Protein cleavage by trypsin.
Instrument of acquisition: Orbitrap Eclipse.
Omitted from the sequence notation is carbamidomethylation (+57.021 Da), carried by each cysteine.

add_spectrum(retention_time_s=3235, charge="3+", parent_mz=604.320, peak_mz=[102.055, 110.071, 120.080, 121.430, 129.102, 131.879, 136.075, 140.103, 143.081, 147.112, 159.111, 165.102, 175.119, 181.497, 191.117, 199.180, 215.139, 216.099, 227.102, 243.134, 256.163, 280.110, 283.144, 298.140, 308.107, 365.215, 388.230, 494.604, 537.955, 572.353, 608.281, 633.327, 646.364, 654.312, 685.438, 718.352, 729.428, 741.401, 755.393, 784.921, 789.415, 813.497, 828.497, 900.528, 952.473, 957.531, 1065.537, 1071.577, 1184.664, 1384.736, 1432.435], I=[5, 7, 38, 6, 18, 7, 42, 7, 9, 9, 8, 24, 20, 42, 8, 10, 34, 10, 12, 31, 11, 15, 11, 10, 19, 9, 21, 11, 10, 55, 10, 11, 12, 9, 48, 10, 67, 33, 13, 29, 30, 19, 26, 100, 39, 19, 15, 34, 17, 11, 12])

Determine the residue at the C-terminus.
Arginine, R.

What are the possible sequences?
IESPEALNEVPTKVER (confidence 90%)

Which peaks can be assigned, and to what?
immonium E = 102.055, y1 = 175.119, a2 = 215.139, b2 = 243.134, internal-PEA = 298.140, y6++ = 365.215, y13+++ = 494.604, internal-PEALNE = 654.312, y6 = 729.428, y13++ = 741.401, y14++ = 784.921, y7 = 828.497, y8 = 957.531, y9 = 1071.577, y10 = 1184.664, y12 = 1384.736